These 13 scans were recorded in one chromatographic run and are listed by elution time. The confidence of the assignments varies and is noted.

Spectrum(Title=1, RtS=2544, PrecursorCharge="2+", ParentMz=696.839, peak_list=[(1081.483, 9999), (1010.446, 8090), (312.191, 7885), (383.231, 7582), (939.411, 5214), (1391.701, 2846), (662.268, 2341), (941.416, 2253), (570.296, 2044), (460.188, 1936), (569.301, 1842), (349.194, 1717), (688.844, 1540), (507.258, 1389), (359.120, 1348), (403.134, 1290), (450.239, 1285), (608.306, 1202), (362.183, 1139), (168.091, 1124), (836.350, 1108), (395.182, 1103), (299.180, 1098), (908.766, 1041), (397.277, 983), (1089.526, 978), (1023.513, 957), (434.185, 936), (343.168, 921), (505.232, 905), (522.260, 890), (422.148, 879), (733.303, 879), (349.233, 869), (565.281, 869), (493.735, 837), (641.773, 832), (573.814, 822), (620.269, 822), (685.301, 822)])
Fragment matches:
ion	m/z
b3	312.19
y3	349.19
b4	383.23
y4	450.24
y5	507.26
b6	569.30
y6	608.31
y9	939.41
y10	1010.45
y11	1081.48
Proposed peptide: [Formyl]-GILAADESTGTMAK, 0.90
Chemical formula: C57H97N15O23S | Matched intensity: 56% | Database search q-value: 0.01

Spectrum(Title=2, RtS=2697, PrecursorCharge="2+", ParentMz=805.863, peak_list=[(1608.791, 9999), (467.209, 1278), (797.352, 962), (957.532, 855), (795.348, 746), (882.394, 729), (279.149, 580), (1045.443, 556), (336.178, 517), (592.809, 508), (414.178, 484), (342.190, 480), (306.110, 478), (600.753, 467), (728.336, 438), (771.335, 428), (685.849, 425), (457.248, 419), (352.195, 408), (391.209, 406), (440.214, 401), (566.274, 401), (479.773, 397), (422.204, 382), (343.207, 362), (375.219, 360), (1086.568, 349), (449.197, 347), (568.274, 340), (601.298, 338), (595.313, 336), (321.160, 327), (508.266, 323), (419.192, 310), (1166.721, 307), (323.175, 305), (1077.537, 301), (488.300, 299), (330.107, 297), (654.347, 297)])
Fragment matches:
ion	m/z
b2	279.15
y2-NH3	321.16
b4-H2O	449.20
b4	467.21
b5	566.27
y7	795.35
precursor-NH3(2+)	797.35
y8	882.39
y9	1045.44
Proposed peptide: [Formyl]-HIGMVYSGMGPDYR, 0.35

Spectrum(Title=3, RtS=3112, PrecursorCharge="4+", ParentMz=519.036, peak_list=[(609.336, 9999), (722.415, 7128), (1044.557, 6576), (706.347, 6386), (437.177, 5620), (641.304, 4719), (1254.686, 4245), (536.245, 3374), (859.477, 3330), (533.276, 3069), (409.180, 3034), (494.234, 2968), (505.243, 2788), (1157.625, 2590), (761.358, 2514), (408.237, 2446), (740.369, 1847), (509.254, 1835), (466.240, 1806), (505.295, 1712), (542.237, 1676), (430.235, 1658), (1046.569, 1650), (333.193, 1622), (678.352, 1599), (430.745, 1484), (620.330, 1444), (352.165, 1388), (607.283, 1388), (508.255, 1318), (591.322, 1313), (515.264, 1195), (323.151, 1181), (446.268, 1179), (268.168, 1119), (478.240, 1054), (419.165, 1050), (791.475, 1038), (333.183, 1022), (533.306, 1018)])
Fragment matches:
ion	m/z
int(GLP)	268.17
y3	333.18
int(DHV)	352.17
b4-H2O	419.17
y7(2+)	430.24
b4	437.18
y4	446.27
a5	508.26
b5	536.25
y5-H2O	591.32
y5	609.34
b7	706.35
y6	722.42
y7	859.48
y9	1044.56
y10	1157.63
y11	1254.69
Proposed peptide: SPDHVLGLPIGQHIYLS[Formyl]AK, 0.85
Chemical formula: C95H149N25O27 | Matched intensity: 57% | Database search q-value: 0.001

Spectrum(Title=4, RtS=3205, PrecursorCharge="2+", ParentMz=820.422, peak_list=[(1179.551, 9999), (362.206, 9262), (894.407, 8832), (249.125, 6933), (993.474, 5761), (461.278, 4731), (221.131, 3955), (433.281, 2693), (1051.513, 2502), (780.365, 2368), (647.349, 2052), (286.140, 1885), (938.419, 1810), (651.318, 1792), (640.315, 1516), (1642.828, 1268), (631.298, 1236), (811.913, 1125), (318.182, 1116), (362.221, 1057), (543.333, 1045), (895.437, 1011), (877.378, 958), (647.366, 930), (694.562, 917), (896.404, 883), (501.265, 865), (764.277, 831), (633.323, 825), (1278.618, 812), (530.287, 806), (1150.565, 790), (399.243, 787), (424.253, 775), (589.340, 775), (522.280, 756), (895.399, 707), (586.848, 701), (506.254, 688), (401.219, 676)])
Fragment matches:
ion	m/z
a2	221.13
b2	249.13
b3	362.21
a4	433.28
b4	461.28
y4	522.28
y10-NH3(2+)	631.30
b5	647.35
y5	651.32
y6	780.37
precursor-NH3(2+)	811.91
y7-NH3	877.38
y7	894.41
y8	993.47
y9	1179.55
y10	1278.62
Proposed peptide: TFLVWVNEED[Dehydrated]HLR, 0.80

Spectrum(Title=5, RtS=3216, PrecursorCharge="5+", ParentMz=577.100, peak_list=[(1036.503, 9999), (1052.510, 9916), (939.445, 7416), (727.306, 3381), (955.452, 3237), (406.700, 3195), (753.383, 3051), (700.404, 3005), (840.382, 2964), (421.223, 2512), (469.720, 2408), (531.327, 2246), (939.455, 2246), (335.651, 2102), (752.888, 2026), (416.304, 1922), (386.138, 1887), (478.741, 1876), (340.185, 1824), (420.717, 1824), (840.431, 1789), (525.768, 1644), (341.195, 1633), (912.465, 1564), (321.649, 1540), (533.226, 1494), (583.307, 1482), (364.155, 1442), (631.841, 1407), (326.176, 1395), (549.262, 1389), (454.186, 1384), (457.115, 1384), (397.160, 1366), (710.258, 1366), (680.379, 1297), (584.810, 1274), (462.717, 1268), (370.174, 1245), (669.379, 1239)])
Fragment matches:
ion	m/z
y5-NH3(2+)	326.18
int(PEI)	340.19
b6(2+)	364.16
y3	416.30
y7(2+)	420.72
int(QMHG)	454.19
y8-NH3(2+)	469.72
y4	531.33
b4	533.23
y10(2+)	583.31
b6	727.31
y13(2+)	752.89
y13(2+) isotope	753.38
b7	840.38
y7	840.43
b8	939.46
y8	955.45
b9	1036.50
y9	1052.51
Proposed peptide: IC[Carbamidomethyl]QMHGIVPIVEPEILPDGDHDLKR, 0.99
Chemical formula: C126H205N35O38S2 | Matched intensity: 57% | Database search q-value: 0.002 | Termini: one end was not made by the enzyme

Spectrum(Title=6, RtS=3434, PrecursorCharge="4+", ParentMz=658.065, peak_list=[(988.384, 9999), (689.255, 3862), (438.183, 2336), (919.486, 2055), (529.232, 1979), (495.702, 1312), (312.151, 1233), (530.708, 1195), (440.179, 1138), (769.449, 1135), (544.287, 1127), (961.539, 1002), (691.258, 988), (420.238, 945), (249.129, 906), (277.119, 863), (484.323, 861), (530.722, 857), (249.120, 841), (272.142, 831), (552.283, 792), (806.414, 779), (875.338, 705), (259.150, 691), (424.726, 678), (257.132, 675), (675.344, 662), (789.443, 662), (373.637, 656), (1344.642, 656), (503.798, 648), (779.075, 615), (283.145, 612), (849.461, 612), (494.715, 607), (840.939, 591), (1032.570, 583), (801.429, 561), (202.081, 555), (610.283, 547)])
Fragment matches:
ion	m/z
int(EF-CO)	249.12
int(EF)	277.12
int(EFY)	440.18
y4	529.23
y5	689.26
y6	875.34
b8	919.49
y7	988.38
b9	1032.57
Proposed peptide: ALSENKYLLVEFYAP[Oxidation]WC[Carbamidomethyl]GHC[Carbamidomethyl]R, 0.40

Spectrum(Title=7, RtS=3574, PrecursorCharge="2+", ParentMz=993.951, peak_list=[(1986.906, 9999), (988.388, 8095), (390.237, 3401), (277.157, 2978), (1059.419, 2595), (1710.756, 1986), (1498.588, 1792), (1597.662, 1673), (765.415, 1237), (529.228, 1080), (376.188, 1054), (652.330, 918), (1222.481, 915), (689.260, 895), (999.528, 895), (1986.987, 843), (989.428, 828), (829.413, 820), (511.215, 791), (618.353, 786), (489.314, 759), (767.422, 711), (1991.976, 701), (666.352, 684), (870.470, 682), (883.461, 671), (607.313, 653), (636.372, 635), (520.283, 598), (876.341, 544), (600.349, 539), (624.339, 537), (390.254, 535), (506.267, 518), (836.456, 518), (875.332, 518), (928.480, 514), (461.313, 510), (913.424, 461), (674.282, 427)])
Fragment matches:
ion	m/z
b2	277.16
int(VEF)	376.19
b3	390.24
a4	461.31
b4	489.31
y4-H2O	511.22
y4	529.23
b5-H2O	600.35
b5	618.35
y5	689.26
b6	765.42
y6	875.33
y6 isotope	876.34
b7	928.48
y7	988.39
b8	999.53
y8	1059.42
y9	1222.48
y11	1498.59
y12	1597.66
y13	1710.76
precursor	1986.91
Proposed peptide: YLLVEFYAP[Oxidation]WC[Carbamidomethyl]GHC[Carbamidomethyl]R, 0.70

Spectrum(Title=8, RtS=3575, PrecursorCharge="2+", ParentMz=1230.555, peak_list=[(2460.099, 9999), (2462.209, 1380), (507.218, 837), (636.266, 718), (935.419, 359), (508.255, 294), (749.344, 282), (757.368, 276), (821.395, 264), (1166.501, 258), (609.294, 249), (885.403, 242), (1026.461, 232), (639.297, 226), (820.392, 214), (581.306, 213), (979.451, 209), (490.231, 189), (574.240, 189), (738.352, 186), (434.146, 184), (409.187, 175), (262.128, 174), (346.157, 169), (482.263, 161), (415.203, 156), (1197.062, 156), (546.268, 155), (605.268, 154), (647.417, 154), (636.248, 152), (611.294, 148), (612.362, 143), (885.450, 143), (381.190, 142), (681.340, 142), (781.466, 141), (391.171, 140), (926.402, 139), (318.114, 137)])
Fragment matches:
ion	m/z
a4	381.19
b4-H2O	391.17
b4	409.19
y5	507.22
b5	508.26
a6	581.31
b6	609.29
y6	636.27
b7-H2O	738.35
y7	749.34
y8	820.39
b8	885.40
y17(2+)	926.40
y9	935.42
y19(2+)	1026.46
precursor	2460.10
Proposed peptide: GFGFVTFENPDDAKDALEGMN[Deamidated]GK, 0.75

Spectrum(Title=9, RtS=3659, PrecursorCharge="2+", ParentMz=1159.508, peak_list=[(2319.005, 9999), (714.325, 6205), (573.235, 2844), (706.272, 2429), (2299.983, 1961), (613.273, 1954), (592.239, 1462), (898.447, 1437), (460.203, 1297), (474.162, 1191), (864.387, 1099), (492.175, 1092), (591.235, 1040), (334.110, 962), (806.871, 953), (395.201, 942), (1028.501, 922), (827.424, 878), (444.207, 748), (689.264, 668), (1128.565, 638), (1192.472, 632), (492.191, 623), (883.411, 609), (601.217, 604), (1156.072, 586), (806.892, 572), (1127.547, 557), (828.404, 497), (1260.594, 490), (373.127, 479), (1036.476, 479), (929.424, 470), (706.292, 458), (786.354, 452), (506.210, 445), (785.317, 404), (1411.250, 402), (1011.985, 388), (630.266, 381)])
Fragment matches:
ion	m/z
b3	334.11
y3	395.20
b5-H2O	474.16
b5	492.18
b6-H2O	573.24
b6	591.24
b6 isotope	592.24
y5	613.27
b7	706.27
b8-H2O	785.32
Proposed peptide: DMSGTVDPQEMNQAISSMGYR with an M+1 precursor, 0.80

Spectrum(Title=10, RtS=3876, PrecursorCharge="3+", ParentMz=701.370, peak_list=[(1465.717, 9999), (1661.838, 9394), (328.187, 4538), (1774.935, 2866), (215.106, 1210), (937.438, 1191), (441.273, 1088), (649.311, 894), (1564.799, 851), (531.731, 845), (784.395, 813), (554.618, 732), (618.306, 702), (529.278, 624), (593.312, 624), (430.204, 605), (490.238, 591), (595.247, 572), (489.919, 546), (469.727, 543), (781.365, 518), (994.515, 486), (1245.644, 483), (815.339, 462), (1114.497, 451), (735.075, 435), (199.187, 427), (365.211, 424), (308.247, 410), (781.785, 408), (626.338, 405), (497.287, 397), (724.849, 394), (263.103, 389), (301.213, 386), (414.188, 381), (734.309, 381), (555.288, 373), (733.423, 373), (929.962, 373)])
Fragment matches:
ion	m/z
b2	215.11
b3	328.19
b4	441.27
int(PAFNV)	529.28
y13(2+)	649.31
y15-NH3(2+)	724.85
y10	937.44
y15	1465.72
y16	1564.80
y17	1661.84
y18	1774.94
Proposed peptide: DVILPVPAFNVINGGSHAGN[Ammonia-loss]K, 0.15 / DVILPVPAFNVIN[Ammonia-loss]GGSHAGNK, 0.15
Positional isomers that this scan does not fully resolve.

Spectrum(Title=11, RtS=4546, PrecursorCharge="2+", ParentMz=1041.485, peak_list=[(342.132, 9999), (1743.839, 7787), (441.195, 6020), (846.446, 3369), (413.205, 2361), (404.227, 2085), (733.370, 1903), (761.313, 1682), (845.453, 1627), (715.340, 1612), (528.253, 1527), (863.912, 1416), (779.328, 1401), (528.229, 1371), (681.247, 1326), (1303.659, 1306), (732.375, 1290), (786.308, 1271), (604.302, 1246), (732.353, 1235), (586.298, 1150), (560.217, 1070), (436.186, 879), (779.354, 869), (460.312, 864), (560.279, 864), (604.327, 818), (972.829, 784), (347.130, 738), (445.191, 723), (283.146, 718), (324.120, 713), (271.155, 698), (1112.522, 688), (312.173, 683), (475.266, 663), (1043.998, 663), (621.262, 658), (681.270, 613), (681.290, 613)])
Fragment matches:
ion	m/z
int(PED-H2O)	324.12
int(PED)	342.13
y3	404.23
b3	436.19
int(VSEE)	445.19
y4	475.27
int(PEDVS)	528.23
y5-H2O	586.30
y5	604.30
y6-NH3	715.34
y6	732.35
b6-H2O	761.31
b6	779.33
y7	845.45
y15-NH3(2+)	863.91
y11	1303.66
y15	1743.84
Proposed peptide: [Formyl]-FYPEDVSEELIQEATQR, 0.85
Chemical formula: C91H136N22O34 | Matched intensity: 55% | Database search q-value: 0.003

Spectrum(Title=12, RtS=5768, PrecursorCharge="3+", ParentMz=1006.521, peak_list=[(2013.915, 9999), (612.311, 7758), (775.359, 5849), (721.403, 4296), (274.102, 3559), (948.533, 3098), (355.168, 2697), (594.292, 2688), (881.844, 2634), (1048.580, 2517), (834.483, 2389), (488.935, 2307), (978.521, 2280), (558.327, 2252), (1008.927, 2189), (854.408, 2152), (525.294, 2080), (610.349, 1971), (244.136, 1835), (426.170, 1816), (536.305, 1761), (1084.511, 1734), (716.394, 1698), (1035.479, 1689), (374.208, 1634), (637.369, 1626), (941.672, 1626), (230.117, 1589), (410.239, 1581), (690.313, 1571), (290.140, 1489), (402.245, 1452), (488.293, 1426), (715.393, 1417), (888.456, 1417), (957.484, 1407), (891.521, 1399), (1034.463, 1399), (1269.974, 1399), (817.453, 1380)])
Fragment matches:
ion	m/z
int(PIY)	374.21
y3	402.25
y5	558.33
b5-H2O	594.29
b5	612.31
y6	721.40
b6	775.36
y7-NH3	817.45
y7	834.48
b7	888.46
y8	891.52
y9	948.53
Proposed peptide: [Formyl]-LMEPIYLVEIQC[Carbamidomethyl]PEQVVGGIYGVLNR, 0.40

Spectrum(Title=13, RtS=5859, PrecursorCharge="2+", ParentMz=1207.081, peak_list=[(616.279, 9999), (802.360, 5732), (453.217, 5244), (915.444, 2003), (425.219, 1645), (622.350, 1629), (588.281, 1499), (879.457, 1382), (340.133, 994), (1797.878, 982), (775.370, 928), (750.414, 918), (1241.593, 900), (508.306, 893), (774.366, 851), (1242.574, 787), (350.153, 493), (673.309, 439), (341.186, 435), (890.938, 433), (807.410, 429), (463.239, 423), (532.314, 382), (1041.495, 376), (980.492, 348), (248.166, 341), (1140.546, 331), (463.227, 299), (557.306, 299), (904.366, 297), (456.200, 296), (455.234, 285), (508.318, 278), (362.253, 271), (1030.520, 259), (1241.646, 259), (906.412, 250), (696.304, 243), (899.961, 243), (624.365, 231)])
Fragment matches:
ion	m/z
b3	340.13
int(YW)	350.15
a4	425.22
b4	453.22
y4	508.32
a5	588.28
b5	616.28
y5	622.35
y6	750.41
a6	774.37
b6	802.36
y7	879.46
y15-NH3(2+)	890.94
b7	915.44
y8	980.49
b9-H2O	1041.50
y9	1140.55
y10	1241.59
y15	1797.88
Proposed peptide: C[Pyro-carbamidomethyl]PVLYWLSGLTC[Carbamidomethyl]TEQNFITK, 0.70

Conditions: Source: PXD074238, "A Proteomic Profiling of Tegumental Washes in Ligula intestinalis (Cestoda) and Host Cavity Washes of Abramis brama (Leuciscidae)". Experimental condition: extract: PBS wash with protease inhibitors. Enzyme used for proteolysis: trypsin. The mass spectrometer used for acquisition was timsTOF Pro.